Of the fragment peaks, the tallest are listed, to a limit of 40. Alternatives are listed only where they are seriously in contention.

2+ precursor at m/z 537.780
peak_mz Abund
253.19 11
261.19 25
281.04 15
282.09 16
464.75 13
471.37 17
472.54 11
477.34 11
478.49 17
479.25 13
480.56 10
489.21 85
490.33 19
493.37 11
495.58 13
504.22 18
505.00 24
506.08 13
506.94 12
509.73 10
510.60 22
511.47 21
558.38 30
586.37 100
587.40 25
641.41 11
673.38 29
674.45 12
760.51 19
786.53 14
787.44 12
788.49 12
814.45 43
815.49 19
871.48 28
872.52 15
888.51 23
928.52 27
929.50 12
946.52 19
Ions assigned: 253.19 = b2-NH3; 261.19 = y3; 489.21 = y5; 490.33 = y5 isotope; 558.38 = a5; 586.37 = b5; 587.40 = b5 isotope; 814.45 = b7; 815.49 = b7 isotope; 871.48 = b8; 872.52 = b8 isotope; 928.52 = b9; 929.50 = b9 isotope
Proposed peptides:
#1 LRQGMPMGGK [high]
Formula: C44H79N15O12S2
Explained intensity: 51%
Source protein: Large ribosomal subunit protein uL5 (rplE, Q601K2)
Species: Mesomycoplasma hyopneumoniae
Observed mass: 1073.545 Da

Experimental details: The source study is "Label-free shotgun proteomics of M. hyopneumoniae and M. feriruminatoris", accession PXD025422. The study's record names Mesomycoplasma hyopneumoniae 232 and Mycoplasma feriruminatoris. Sample details: strain: 232; material: cells; medium: Hayflick medium without glucose with 0.5% sodium pyruvate; time: 48 h growth. Digestion was done with trypsin. Fragmentation by CID; spectra measured on LTQ Orbitrap Velos. Fragment m/z values are accurate only to about 0.5.